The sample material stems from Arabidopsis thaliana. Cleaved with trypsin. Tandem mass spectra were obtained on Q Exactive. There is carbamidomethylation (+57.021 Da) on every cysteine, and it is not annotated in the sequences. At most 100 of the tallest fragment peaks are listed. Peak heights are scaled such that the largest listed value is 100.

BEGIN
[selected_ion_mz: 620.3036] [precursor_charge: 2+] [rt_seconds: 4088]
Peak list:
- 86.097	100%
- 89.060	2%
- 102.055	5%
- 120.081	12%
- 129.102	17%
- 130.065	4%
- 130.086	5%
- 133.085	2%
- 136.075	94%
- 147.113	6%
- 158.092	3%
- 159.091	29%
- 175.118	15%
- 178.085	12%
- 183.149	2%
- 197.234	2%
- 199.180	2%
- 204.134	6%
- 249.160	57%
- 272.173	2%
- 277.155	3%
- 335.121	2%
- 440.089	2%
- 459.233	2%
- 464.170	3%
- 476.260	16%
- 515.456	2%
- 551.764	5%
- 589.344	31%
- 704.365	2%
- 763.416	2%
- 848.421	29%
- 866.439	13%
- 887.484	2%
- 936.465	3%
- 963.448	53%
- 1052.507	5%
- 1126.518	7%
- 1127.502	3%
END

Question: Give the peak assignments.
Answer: 175.118 (y1), 476.260 (y4), 589.344 (y5), 704.365 (y6), 848.421 (y8), 963.448 (y9), 1126.518 (y10), 277.155 (b2), 158.092 (y1-NH3), 459.233 (y4-NH3), 249.160 (a2), 86.097 (immonium L/I), 120.081 (immonium F), 136.075 (immonium Y)

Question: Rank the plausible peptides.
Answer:
- LYDGSDIGPFR (almost certain)

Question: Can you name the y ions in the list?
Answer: y1, y4, y5, y6, y8, y9 and y10.

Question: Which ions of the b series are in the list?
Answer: b2.

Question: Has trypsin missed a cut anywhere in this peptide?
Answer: Missed sites: 0.